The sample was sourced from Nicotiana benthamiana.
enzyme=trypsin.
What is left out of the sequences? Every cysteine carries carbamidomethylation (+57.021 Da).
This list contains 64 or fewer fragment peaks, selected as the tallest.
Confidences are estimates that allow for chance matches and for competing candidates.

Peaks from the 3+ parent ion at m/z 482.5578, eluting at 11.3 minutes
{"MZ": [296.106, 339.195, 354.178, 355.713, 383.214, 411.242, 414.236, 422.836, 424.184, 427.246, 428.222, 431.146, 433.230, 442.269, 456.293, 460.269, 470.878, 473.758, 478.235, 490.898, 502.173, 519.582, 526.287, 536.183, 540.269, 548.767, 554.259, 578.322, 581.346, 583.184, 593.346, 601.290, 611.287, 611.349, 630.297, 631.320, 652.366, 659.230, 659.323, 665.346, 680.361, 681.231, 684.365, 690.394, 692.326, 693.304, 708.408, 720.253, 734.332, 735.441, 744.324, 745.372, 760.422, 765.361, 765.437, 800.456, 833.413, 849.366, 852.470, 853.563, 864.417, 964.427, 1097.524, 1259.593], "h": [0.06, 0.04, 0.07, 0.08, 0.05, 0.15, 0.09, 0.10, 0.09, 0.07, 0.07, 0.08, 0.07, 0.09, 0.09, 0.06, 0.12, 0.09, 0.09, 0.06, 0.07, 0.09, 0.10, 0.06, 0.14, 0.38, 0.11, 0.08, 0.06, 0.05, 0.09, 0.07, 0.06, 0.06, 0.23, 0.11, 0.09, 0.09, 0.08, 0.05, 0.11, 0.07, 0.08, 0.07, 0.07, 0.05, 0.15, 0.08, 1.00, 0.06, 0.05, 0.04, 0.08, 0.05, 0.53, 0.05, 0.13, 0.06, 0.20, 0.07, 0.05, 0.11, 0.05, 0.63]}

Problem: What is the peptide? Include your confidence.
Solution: GEYDESGPSIVHR
How sure: very high
Runners-up: none found

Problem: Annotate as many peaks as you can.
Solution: 383.214 is y7(2+), 411.242 is y3, 548.767 is y10(2+), 593.346 is y5-H2O, 611.349 is y5, 630.297 is y11(2+), 681.231 is b6, 690.394 is y6-H2O, 708.408 is y6, 765.437 is y7, 852.470 is y8, 1259.593 is y11